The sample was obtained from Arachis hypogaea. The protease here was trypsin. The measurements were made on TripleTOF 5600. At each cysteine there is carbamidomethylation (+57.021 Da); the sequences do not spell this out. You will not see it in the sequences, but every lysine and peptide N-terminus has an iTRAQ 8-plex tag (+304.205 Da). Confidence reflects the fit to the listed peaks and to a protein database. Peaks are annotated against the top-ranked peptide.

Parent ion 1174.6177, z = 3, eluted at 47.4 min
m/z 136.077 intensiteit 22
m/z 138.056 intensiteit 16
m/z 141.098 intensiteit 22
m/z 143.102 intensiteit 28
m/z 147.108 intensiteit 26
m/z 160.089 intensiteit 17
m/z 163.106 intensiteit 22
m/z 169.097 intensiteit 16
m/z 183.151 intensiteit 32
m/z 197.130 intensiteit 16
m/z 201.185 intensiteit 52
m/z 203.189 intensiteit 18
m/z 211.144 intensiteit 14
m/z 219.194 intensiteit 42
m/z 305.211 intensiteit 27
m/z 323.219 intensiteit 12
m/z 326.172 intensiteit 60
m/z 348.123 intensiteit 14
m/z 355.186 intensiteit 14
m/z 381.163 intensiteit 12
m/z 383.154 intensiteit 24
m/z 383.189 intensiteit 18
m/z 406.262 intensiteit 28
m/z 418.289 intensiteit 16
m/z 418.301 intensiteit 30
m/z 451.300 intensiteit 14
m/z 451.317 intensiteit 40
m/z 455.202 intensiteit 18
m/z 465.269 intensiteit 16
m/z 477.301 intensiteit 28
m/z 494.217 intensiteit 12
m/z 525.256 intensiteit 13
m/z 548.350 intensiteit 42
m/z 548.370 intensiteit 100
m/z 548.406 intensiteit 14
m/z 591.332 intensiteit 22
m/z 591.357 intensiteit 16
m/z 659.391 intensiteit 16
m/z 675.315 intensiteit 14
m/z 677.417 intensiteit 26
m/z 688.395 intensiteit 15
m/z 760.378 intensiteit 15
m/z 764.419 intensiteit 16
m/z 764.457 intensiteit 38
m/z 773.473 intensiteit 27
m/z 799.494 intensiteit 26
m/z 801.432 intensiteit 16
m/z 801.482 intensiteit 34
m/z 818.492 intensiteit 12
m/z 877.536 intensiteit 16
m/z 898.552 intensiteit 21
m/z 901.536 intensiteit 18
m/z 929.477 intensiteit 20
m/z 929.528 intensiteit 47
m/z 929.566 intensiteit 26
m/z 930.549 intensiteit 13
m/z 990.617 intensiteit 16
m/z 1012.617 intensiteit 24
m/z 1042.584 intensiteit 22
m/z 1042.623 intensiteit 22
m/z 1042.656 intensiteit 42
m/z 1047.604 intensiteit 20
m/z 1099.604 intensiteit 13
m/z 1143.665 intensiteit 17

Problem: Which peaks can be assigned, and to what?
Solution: y1 +K 451.317 | y2 +P 548.370 | y3 +E 677.417 | y4 +S 764.457 | y5 +L 877.536 | y6 +L 990.617 | b1 +T 406.262 | b2 +A 477.301 | b4 +GG 591.332 | b5 +P 688.395 | b6 +L 801.482 | b7 +Q 929.528 | b8 +I 1042.623 | b9 +T 1143.665 | y3-H2O 659.391 | internal PID 326.172 | imm Y 136.077 | whole tag 305.211

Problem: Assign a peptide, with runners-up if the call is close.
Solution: TAGGPLQITSYDYDAPIDEYGLLSEPK (high)

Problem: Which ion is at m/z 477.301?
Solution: m/z 477.301 is b2: the first 2 residues (TA), charge 1+.